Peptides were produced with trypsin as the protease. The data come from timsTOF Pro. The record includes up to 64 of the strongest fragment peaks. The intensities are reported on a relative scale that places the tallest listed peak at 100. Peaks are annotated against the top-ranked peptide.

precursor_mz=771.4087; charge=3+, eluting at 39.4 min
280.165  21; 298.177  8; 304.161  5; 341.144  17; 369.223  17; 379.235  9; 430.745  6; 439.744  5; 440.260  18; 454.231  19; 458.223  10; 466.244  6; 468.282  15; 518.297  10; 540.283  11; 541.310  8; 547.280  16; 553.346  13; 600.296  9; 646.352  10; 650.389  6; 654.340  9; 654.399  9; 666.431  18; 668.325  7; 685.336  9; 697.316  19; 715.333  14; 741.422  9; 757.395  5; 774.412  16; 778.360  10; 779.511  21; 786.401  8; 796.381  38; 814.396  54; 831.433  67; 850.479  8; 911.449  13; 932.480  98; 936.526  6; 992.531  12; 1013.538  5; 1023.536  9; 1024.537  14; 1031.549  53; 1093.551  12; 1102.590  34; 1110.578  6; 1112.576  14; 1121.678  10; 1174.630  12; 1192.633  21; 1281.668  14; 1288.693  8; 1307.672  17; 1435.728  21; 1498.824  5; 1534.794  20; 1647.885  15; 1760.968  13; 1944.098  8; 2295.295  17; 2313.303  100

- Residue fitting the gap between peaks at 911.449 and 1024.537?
  The two peaks differ by 113.088; this matches leucine or isoleucine (L/I), residue mass 113.084.

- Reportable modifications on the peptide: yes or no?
  No modification to report.

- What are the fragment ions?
  y2+ +ER at 304.16 | y4+ +TI at 518.30 | y5+ +Q at 646.35 | y6+ +Q at 774.41 | y7+ +G at 831.43 | y8+ +T at 932.48 | y9+ +V at 1031.55 | y10+ +A at 1102.59 | y12+ +SV at 1288.69 | y14+ +PI at 1498.82 | b5+ at 600.30 | b6+ +D at 715.33 | b7+ +V at 814.40 | b8+ +P at 911.45 | b9+ +I at 1024.54 | b12+ +SVA at 1281.67 | y9-H2O+ at 1013.54 | b3-H2O+ at 341.14 | b4-H2O+ at 454.23 | b6-H2O+ at 697.32 | b7-H2O+ at 796.38 | b10-H2O+ at 1093.55 | b11-H2O+ at 1192.63 | a7+ at 786.40 | internal PIS-H2O at 280.17 | internal PIS at 298.18 | internal TLQD at 458.22 | internal PISVA at 468.28

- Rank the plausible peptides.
  EQTLQDVPISVAVTGQQTIER (prob. 99%)
Likely also present: RVDAVISHNSIDQVILIAPPR (3+), giving y3+ at 369.22 | y4+ at 440.26 | b5+ at 541.31 | y5+ at 553.35 | b6+ at 654.40 | y6+ at 666.43 | b7+ at 741.42 | y7+ at 779.51 | b9+ at 992.53 | b12+ at 1307.67 | b13+ at 1435.73 | b14+ at 1534.79 | b15+ at 1647.89 | b16+ at 1760.97